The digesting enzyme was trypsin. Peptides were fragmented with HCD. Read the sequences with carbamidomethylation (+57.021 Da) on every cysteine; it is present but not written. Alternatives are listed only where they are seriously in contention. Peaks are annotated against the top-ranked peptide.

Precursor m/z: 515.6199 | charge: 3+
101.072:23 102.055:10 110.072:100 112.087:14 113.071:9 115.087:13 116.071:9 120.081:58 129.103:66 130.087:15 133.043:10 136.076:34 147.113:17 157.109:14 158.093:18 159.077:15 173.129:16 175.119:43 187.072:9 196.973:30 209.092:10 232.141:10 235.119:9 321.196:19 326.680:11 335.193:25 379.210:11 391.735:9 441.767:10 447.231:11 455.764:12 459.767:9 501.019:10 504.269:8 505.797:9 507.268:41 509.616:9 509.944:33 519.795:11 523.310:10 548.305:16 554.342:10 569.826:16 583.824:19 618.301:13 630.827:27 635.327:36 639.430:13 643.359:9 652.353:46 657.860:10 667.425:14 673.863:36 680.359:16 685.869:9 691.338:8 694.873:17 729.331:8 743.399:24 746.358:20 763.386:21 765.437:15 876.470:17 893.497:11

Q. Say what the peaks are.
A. 175.119: y1 +R; 232.141: y2 +G; 379.210: y3 +F; 507.268: y5 +GA; 635.327: y6 +Q; 763.386: y7 +Q; 876.470: y8 +L; 694.873: y12++; 157.109: b2++ +RR; 335.193: b5++ +VQE; 391.735: b6++ +L; 455.764: b7++ +Q; 519.795: b8++ +Q; 548.305: b9++ +G; 583.824: b10++ +A; 685.869: b12++ +FG; 158.093: y1-NH3; 618.301: y6-NH3; 746.358: y7-NH3; 523.310: b4-NH3; 652.353: b5-NH3; 326.680: b5-NH3++; 765.437: b6-NH3; 893.497: b7-NH3; 509.616: prec-H2O+++; 509.944: prec-NH3+++; 101.072: imm Q; 102.055: imm E; 112.087: imm R-NH3; 120.081: imm F

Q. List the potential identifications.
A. RRVQELQQGAFGR (confidence 99%)

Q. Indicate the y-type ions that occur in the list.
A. y1, y2, y3, y5, y6, y7, y8 and y12.

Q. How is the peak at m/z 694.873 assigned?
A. The peak at m/z 694.873 is the ion y12++, which here means the last 12 residues (RVQELQQGAFGR), charge 2+.

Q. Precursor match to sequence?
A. The mass error is +3.0 ppm, as the calculated m/z is 515.6183.